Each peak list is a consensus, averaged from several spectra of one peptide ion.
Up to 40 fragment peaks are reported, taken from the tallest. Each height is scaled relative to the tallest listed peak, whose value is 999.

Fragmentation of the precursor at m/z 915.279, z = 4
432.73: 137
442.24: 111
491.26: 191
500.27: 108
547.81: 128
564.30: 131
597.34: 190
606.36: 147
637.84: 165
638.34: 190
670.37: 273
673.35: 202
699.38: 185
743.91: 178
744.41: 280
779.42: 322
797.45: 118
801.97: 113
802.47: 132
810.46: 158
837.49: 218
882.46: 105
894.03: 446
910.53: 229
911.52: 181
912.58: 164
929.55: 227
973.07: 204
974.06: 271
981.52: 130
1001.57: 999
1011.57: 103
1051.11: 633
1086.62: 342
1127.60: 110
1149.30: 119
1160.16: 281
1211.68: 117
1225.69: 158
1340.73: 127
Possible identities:
  VLPYPINITTVQFAVGSAIALFMWITGILKRPK, probability 90%
Modified residues: none | Stretches of unproven order: V1-L2, P3-N7, T10-V11, L21-I25, T26-K33
Interpreted peaks:
| m/z | ion |
|---|---|
| 912.58 | y8+ |
| 801.97 | y13++ |
| 837.49 | y14++ |
| 894.03 | y15++ |
| 929.55 | y16++ |
| 973.07 | y17++ |
| 1001.57 | y18++ |
| 1051.11 | y19++ |
| 1086.62 | y20++ |
| 1160.16 | y21++ |
| 1149.30 | y31+++ |
| 797.45 | b7+ |
| 910.53 | b8+ |
| 1011.57 | b9+ |
| 1211.68 | b11+ |
| 779.42 | b7-H2O+ |
| 802.47 | y13++ isotope |
| 911.52 | b8+ isotope |

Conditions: Taxonomy: Zea mays. Ions fragmented via CID.